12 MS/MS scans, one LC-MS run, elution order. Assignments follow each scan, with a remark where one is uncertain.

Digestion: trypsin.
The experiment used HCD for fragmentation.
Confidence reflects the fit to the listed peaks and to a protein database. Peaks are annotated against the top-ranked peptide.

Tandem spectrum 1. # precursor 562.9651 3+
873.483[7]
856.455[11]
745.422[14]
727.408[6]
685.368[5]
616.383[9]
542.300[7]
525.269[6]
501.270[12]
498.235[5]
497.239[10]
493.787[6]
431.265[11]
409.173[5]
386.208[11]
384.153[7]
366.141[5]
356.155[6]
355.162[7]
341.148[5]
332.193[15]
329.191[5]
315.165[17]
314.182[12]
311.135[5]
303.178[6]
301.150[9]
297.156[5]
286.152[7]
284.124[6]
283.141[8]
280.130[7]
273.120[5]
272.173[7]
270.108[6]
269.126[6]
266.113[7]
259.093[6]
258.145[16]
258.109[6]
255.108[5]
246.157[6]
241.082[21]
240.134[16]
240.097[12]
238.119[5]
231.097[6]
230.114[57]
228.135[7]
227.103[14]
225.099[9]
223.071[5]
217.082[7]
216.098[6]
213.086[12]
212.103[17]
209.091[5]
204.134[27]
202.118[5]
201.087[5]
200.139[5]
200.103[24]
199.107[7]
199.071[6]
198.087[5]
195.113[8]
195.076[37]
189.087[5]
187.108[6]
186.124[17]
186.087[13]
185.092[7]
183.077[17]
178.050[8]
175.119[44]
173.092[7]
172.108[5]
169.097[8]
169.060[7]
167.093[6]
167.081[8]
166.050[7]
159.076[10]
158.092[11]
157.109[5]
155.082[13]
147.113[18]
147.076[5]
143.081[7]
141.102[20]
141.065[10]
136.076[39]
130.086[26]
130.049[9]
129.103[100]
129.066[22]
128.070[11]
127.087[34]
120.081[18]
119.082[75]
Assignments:
y(1) +K: 147.113
y(2) +G: 204.134
y(3) +Q: 332.193
y(4) +V: 431.265
y(5) +K(cam): 616.383
y(6) +E: 745.422
y(7) +Q: 873.483
y(8)++ +L: 493.787
b(2) +TQ: 230.114
b(3) +A: 301.150
y(1)-H2O: 129.103
y(1)-NH3: 130.086
y(2)-H2O: 186.124
y(2)-NH3: 187.108
y(3)-H2O: 314.182
y(3)-NH3: 315.165
y(6)-H2O: 727.408
y(7)-NH3: 856.455
y(9)-NH3++: 542.300
y(12)-NH3++: 685.368
b(2)-H2O: 212.103
b(2)-NH3: 213.086
b(3)-H2O: 283.141
b(3)-NH3: 284.124
a(2): 202.118
int(GTN-H2O): 255.108
int(GTN): 273.120
Candidate sequences:
- TQAQGTNLQEK(cam)VQGK: 70%
- anything else: 30%

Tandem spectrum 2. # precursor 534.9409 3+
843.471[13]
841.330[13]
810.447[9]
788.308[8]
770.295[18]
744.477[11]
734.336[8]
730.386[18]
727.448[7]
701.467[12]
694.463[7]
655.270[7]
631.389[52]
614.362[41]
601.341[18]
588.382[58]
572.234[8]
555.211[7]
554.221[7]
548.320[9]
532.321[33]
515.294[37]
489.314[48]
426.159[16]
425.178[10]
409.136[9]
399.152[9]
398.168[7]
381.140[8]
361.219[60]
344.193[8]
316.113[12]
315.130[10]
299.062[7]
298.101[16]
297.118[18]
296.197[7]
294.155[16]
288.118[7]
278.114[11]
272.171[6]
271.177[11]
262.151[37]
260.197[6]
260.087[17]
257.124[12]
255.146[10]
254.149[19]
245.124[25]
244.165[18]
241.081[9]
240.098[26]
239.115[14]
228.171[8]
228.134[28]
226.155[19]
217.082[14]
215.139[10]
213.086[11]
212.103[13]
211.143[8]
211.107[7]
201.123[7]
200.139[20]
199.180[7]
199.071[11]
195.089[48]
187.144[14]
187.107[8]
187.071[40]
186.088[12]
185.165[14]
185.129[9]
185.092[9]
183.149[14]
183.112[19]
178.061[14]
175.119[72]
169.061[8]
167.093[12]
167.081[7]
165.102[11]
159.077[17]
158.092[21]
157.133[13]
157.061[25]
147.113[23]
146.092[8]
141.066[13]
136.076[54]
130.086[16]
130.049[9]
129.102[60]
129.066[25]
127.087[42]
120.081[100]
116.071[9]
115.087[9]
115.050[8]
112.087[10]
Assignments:
y(1) +R: 175.119
y(2) +S: 262.151
y(3) +V: 361.219
y(4) +K(carb): 532.321
y(5) +V: 631.389
y(6) +I: 744.477
b(2) +QQ: 257.124
b(5) +GEE: 572.234
b(7) +TD: 788.308
y(1)-NH3: 158.092
y(2)-NH3: 245.124
y(3)-NH3: 344.193
y(4)-NH3: 515.294
y(5)-NH3: 614.362
y(6)-NH3: 727.448
b(2)-H2O: 239.115
b(2)-NH3: 240.098
b(3)-NH3: 297.118
b(4)-H2O: 425.178
b(4)-NH3: 426.159
b(5)-H2O: 554.221
b(5)-NH3: 555.211
b(6)-H2O: 655.270
b(7)-H2O: 770.295
b(8)-H2O: 841.330
int(TDA): 288.118
int(GEE-H2O): 298.101
int(QGE): 315.130
int(GEE): 316.113
imm. R-NH3: 112.087
Candidate sequences:
- QQGEETDAIVK(carb)VSR: 90%
Chemical formula: C65H111N21O26
Calculated mass: 1601.8009 Da
Matched intensity: 34%
Bonds covered: 9 of 13
Residues whose order the peaks leave open: G3-E5, T6-D7

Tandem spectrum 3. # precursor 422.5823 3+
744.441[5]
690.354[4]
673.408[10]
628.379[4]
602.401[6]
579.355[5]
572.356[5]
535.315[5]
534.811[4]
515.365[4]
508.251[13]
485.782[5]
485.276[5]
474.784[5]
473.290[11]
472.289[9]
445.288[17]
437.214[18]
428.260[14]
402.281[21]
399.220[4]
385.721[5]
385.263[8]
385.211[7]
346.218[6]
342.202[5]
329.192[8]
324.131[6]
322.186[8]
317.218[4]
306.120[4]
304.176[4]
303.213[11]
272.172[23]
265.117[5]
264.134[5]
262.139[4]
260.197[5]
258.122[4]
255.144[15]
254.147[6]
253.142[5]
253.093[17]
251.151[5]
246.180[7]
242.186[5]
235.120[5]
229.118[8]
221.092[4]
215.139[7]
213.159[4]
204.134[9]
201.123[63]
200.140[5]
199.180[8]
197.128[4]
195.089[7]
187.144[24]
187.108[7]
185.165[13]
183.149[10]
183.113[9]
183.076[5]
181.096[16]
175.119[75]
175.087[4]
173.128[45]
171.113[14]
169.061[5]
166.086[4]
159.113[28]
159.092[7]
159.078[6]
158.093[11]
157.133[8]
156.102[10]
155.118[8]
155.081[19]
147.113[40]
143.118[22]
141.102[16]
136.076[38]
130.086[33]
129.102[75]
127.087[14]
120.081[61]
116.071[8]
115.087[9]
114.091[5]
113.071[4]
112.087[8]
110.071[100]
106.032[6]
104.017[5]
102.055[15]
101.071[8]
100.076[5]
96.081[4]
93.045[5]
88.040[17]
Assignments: -
Candidate sequences: not identified

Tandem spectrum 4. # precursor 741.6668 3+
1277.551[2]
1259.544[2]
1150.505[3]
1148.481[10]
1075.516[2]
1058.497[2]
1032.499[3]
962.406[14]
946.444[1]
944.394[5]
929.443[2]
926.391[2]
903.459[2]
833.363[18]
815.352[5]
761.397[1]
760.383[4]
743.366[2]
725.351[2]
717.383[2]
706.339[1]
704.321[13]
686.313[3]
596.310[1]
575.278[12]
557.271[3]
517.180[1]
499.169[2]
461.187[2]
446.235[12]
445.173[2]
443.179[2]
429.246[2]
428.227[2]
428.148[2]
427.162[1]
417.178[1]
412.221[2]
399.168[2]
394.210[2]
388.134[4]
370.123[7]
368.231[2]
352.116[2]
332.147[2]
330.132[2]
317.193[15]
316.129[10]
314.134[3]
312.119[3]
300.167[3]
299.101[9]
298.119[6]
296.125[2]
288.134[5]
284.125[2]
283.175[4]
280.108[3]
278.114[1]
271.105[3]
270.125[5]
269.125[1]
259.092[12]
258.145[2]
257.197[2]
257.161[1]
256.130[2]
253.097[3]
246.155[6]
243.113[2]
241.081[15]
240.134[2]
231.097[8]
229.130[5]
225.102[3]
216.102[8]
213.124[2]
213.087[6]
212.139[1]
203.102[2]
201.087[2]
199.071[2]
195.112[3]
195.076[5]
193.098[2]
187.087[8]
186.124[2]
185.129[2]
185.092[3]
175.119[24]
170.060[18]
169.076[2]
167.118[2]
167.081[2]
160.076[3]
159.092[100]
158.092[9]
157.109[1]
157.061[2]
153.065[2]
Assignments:
y(1) +R: 175.119
y(2) +A: 246.155
y(3) +A: 317.193
y(4) +E: 446.235
y(5) +E: 575.278
y(6) +E: 704.321
y(7) +E: 833.363
y(8) +E: 962.406
y(9) +W: 1148.481
b(3) +KK(carb)E: 429.246
b(6) +TTE: 760.383
y(1)-H2O: 157.109
y(1)-NH3: 158.092
y(2)-NH3: 229.130
y(3)-NH3: 300.167
y(4)-H2O: 428.227
y(5)-H2O: 557.271
y(6)-H2O: 686.313
y(7)-H2O: 815.352
y(8)-H2O: 944.394
b(2)-NH3: 283.175
b(3)-NH3: 412.221
b(7)-NH3: 929.443
int(TT-H2O): 185.092
int(EA): 201.087
int(TT): 203.102
int(ET-H2O): 213.087
int(ET): 231.097
int(EE-H2O): 241.081
int(EE): 259.092
int(EW-CO): 288.134
int(EW-H2O): 298.119
int(EEA-H2O): 312.119
int(ETT-H2O): 314.134
int(EW): 316.129
int(EEA): 330.132
int(ETT): 332.147
int(EEE-H2O): 370.123
int(EEE): 388.134
int(TEW-H2O): 399.168
int(TEW): 417.178
int(EWE-H2O): 427.162
int(EWE): 445.173
int(ETTE): 461.187
int(EEEE): 517.180
imm. W: 159.092
Candidate sequences:
- KK(carb)ETTEWEWEEEEEAAR: 50%
- (carb)-KKETTEWEWEEEEEAAR: 25%
- K(carb)KETTEWEWEEEEEAAR: 10%

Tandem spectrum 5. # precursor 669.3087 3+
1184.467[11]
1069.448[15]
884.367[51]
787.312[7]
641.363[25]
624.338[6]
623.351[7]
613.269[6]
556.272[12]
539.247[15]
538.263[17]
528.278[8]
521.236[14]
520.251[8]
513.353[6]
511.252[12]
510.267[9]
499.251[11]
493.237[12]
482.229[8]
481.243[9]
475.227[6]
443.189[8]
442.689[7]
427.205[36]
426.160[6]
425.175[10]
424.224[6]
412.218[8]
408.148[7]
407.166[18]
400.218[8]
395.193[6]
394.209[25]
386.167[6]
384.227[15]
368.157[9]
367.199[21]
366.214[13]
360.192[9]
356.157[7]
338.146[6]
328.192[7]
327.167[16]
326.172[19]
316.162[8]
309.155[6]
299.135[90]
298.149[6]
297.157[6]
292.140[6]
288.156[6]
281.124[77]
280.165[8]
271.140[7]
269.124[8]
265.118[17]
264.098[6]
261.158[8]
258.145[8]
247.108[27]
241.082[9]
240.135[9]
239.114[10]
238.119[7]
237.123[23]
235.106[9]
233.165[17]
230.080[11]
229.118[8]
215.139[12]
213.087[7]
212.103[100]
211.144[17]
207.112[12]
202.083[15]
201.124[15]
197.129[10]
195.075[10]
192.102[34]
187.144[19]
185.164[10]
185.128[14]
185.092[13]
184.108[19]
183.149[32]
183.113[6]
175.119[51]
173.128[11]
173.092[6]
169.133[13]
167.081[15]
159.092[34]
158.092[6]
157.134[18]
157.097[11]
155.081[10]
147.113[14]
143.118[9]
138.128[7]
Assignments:
y(1) +R: 175.119
y(3) +HD: 427.205
y(5) +AD: 613.269
y(6) +C(pam): 787.312
y(7) +P: 884.367
y(7)++: 442.689
y(9) +GQ: 1069.448
y(10) +D: 1184.467
b(2) +YT: 265.118
y(1)-NH3: 158.092
b(2)-H2O: 247.108
b(3)-H2O: 360.192
a(2): 237.123
y(7)++ 13C: 443.189
Candidate sequences:
- YTIFSPLDGQPC(pam)ADHDR: 70%
- anything else: 30%

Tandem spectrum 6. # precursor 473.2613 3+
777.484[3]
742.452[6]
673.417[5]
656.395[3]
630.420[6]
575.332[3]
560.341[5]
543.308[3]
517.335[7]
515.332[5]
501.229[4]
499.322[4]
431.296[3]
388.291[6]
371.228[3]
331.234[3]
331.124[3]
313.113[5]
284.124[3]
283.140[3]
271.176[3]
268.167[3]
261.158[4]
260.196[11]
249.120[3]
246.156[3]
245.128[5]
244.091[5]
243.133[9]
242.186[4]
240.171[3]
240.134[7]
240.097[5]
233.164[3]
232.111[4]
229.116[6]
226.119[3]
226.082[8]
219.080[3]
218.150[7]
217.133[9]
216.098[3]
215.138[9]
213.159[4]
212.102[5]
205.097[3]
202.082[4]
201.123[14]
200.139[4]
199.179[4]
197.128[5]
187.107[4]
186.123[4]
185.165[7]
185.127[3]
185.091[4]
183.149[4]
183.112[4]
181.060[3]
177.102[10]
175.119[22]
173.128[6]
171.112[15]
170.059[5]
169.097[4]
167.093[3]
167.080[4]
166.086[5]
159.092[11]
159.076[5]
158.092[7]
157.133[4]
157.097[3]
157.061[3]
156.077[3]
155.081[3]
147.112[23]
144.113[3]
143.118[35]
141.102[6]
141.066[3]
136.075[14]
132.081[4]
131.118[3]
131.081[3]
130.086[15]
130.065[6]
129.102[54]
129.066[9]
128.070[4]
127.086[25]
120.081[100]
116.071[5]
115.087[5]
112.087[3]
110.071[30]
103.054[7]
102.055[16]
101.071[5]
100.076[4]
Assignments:
y(1) +K: 147.112
y(2) +L: 260.196
y(3) +K(carb): 431.296
y(4) +E: 560.341
y(5) +L: 673.417
b(2) +AV: 171.112
b(5) +ENS: 501.229
y(1)-H2O: 129.102
y(1)-NH3: 130.086
y(2)-H2O: 242.186
y(4)-NH3: 543.308
y(5)-NH3: 656.395
a(2): 143.118
int(ENS-H2O): 313.113
int(ENS): 331.124
imm. E: 102.055
imm. F: 120.081
Candidate sequences:
- AVENSPFLEK(carb)LK: 40%
- anything else: 60%

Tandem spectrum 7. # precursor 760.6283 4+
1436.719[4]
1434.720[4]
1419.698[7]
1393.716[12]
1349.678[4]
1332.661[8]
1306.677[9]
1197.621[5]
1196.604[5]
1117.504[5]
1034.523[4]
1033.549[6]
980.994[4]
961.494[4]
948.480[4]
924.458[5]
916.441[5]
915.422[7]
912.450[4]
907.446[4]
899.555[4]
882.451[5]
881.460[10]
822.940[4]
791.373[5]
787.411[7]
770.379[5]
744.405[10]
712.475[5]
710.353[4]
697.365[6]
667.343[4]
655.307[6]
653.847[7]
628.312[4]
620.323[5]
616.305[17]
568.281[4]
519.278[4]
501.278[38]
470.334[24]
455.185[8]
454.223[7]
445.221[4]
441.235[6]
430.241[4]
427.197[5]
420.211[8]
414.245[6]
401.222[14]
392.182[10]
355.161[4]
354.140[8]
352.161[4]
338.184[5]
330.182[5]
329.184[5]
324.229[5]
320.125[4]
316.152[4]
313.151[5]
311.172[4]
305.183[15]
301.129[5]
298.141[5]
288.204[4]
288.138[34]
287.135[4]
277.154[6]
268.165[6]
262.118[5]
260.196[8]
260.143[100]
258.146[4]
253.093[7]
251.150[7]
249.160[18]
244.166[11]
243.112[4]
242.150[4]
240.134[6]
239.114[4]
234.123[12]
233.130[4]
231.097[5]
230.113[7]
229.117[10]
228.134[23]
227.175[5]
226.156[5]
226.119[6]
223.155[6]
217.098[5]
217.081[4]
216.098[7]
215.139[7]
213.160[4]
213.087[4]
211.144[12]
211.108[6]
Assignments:
y(3) +GTK: 305.183
y(4) +D: 420.211
y(5) +V: 519.278
y(5)++: 260.143
y(6) +T: 620.323
y(10): 1033.549
y(11) +Y: 1196.604
y(12)++ +H: 667.343
y(12)+++: 445.221
y(13) +T: 1434.720
y(26)++: 1332.661
y(17)-H2O++: 916.441
b(3)-H2O: 226.119
b(4)-H2O: 355.161
b(19)-NH3++: 912.450
b(29)-H2O++: 1436.719
int(SAA): 230.113
int(VSA-H2O): 240.134
int(VSA): 258.146
int(SAAG): 287.135
int(TVD-H2O): 298.141
int(TVD): 316.152
int(VSAA): 329.184
Candidate sequences:
- TAAEMAGKVVSAAGWTATHYATQLTVDGTK at M+3: 80%
- anything else: 20%

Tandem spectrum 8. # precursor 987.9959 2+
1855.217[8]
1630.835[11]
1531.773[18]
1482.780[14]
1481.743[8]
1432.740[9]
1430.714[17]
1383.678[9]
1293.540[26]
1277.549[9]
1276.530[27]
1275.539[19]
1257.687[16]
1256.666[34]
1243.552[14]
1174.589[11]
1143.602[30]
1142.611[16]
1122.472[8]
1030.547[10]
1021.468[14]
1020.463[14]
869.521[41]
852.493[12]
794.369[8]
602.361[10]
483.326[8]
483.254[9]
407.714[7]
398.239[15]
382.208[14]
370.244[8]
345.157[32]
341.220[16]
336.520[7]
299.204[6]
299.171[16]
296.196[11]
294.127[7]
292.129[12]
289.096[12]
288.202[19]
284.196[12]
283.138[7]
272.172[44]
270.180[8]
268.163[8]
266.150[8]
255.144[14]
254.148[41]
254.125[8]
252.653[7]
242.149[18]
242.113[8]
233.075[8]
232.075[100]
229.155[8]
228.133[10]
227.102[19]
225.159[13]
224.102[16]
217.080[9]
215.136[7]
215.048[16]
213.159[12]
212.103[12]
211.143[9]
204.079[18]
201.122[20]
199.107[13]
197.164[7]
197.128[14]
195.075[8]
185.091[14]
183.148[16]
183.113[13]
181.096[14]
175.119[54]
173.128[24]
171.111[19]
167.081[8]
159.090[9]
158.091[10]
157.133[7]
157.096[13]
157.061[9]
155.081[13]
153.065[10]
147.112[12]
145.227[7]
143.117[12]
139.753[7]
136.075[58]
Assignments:
y(1) +R: 175.119
y(2) +I: 288.202
y(5) +NTV: 602.361
y(8) +PGL: 869.521
y(12): 1256.666
y(13) +C(pam): 1430.714
y(14) +T: 1531.773
y(15) +V: 1630.835
b(2) +AC(cam): 232.075
b(3) +I: 345.157
y(1)-NH3: 158.091
y(3)-NH3: 370.244
y(8)-NH3: 852.493
a(2): 204.079
int(GGL): 228.133
int(PGL): 268.163
int(C(pam)GG): 289.096
int(PGLN): 382.208
int(PGLNT): 483.254
Candidate sequences:
- AC(cam)IVTC(pam)GGLC(cam)PGLNTVIR: 90%
Chemical formula: C82H143N25O25S3
Calculated mass: 1973.9849 Da
Matched intensity: 30%
Bonds covered: 9 of 17
Residues whose order the peaks leave open: A1-C2, G7-C10, P11-L13, N14-V16

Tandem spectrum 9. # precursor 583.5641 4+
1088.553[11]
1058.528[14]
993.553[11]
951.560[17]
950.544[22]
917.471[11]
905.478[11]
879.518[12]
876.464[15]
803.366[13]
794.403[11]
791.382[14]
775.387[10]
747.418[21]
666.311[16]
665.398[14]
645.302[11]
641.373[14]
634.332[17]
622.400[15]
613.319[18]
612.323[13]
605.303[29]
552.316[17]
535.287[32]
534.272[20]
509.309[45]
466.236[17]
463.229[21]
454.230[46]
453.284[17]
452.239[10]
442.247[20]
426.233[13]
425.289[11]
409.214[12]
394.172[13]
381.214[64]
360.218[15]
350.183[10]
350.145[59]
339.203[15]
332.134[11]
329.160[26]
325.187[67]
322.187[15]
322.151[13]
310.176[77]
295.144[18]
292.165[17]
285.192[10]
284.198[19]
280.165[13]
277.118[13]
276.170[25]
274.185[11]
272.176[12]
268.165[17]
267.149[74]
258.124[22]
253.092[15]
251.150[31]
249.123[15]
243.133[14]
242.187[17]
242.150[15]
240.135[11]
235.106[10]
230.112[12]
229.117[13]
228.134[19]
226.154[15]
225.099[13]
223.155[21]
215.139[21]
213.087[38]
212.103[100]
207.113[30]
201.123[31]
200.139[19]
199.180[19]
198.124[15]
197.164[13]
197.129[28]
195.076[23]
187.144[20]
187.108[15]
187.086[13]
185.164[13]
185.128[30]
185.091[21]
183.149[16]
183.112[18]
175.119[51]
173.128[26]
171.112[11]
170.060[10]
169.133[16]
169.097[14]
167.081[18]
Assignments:
y(2) +YK: 310.176
y(3) +A: 381.214
y(4) +K(carb): 552.316
y(5) +L: 665.398
y(8) +AAW: 993.553
b(2) +FF: 295.144
b(5) +KPN: 634.332
b(6) +L: 747.418
b(7) +E: 876.464
b(9) +PD: 1088.553
y(2)-H2O: 292.165
y(4)-NH3: 535.287
a(2): 267.149
Candidate sequences:
- FFKPNLEPDHLAAWLK(carb)AYK: 80%
- anything else: 20%

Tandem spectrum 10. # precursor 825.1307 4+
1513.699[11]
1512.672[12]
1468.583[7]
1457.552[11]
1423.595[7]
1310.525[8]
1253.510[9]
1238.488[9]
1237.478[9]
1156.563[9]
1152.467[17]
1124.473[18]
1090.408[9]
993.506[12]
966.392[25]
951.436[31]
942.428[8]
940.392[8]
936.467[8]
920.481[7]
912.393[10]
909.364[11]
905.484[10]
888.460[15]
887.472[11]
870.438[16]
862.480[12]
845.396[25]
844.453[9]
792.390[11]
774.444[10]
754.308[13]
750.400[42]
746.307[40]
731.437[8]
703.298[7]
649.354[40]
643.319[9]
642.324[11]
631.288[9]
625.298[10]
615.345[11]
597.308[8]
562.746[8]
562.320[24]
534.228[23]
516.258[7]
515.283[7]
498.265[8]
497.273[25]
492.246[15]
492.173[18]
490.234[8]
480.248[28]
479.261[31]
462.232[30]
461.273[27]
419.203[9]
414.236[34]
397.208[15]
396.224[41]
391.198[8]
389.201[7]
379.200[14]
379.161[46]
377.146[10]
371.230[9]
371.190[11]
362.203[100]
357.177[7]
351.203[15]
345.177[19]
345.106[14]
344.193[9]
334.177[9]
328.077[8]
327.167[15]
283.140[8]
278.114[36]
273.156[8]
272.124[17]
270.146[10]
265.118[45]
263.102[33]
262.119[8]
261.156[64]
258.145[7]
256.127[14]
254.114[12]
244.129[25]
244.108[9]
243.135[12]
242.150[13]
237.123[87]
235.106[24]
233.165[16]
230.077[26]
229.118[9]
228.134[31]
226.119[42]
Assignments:
y(2) +NK: 261.156
y(3) +T: 362.203
y(4) +V: 461.273
y(5) +T: 562.320
y(6) +S: 649.354
y(7) +T: 750.400
y(9) +GW: 993.506
y(10) +Y: 1156.563
y(14)++: 845.396
y(16)++ +PD: 951.436
b(2) +EL: 243.135
b(3) +K(carb): 414.236
b(4) +T: 515.283
b(4)++: 258.145
b(6) +YN: 792.390
b(7) +I: 905.484
y(2)-NH3: 244.129
y(3)-H2O: 344.193
y(3)-NH3: 345.177
y(16)-H2O++: 942.428
b(3)-H2O: 396.224
b(3)-NH3: 397.208
b(4)-H2O: 497.273
b(7)-H2O: 887.472
int(DND): 345.106
int(FDN): 377.146
int(TYN): 379.161
int(TSTV): 389.201
int(YNI): 391.198
int(DFR): 419.203
int(NIFD): 490.234
int(FDND): 492.173
int(TYNI): 492.246
int(PDFR): 516.258
int(DFRD): 534.228
int(PDFRD): 631.288
int(PDFRDD): 746.307
Candidate sequences:
- ELK(carb)TYNIFDNDPDFRDDYGWTSTVTNK: 80%
- (carb)-ELKTYNIFDNDPDFRDDYGWTSTVTNK: 10%

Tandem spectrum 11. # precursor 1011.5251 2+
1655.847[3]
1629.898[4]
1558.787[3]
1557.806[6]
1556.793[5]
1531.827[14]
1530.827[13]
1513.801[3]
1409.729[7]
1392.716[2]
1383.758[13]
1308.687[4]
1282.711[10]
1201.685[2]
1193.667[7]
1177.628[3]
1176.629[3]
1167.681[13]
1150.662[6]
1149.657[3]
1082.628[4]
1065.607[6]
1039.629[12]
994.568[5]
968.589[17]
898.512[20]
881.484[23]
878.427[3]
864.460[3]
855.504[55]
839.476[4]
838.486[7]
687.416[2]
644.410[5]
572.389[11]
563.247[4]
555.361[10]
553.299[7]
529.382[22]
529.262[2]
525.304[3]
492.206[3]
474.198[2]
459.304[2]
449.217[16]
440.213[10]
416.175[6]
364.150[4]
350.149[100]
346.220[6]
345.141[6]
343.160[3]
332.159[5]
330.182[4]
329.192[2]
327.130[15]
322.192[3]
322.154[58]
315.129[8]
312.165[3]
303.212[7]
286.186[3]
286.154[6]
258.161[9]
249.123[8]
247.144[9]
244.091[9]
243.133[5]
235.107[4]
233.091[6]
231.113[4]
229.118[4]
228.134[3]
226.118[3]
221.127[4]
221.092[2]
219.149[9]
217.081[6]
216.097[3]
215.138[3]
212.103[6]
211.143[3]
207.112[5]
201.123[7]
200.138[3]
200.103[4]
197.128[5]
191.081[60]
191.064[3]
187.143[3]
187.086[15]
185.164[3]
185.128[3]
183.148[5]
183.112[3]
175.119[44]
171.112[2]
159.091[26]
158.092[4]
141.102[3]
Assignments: -
Candidate sequences: no reliable match

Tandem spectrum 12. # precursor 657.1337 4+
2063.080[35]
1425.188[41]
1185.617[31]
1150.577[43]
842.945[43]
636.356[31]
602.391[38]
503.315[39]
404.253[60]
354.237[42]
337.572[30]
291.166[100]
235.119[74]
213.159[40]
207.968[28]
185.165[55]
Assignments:
y(3) +SGK: 291.166
y(4) +L: 404.253
y(5) +V: 503.315
y(6) +V: 602.391
b(15)++: 842.945
Candidate sequences:
- AKPHTIFLPQHIDADLILVVLSGK: 60%
- anything else: 40%